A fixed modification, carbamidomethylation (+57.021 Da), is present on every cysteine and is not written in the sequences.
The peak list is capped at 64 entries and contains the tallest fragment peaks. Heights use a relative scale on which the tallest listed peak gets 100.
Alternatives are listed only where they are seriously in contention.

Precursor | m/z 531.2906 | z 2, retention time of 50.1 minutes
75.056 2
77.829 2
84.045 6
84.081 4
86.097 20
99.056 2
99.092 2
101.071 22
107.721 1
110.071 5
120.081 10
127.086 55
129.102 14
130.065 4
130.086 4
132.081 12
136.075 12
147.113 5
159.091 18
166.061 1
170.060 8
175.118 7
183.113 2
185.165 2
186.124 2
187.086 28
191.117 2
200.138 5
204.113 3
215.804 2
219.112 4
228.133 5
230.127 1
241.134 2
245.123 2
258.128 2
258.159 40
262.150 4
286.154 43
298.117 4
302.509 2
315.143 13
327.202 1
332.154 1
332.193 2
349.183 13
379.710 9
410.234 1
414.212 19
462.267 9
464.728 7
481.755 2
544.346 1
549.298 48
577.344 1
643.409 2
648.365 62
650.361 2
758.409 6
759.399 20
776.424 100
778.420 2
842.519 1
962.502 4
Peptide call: VWQVSISSR
P(correct): 99%
Precursor error: +0.1 ppm
Matched intensity: 68%
Cleavages seen: 8 of 8
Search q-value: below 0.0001
Protein: Small ribosomal subunit protein RACK1 (100117752, A0A7M7QRJ8)
Location: 309-317
Organism: Nasonia vitripennis
Fragment ions: 84.045 [imm Q-NH3]; 86.097 [imm L/I]; 101.071 [imm Q]; 159.091 [imm W]; 175.118 [y1]; 200.138 [internal-QV-CO]; 228.133 [internal-QV]; 245.123 [y2-NH3]; 258.159 [a2]; 262.150 [y2]; 286.154 [b2]; 315.143 [internal-WQ]; 332.154 [y3-NH3]; 349.183 [y3]; 379.710 [y7-H2O++]; 414.212 [b3]; 462.267 [y4]; 481.755 [y8++]; 549.298 [y5]; 648.365 [y6]; 758.409 [y7-H2O]; 759.399 [y7-NH3]; 776.424 [y7]; 962.502 [y8]

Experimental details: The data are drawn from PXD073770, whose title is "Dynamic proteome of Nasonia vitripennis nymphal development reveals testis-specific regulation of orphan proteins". The sample derives from Nasonia vitripennis. Peptides were produced with trypsin as the protease. The peptides were measured on Q Exactive HF.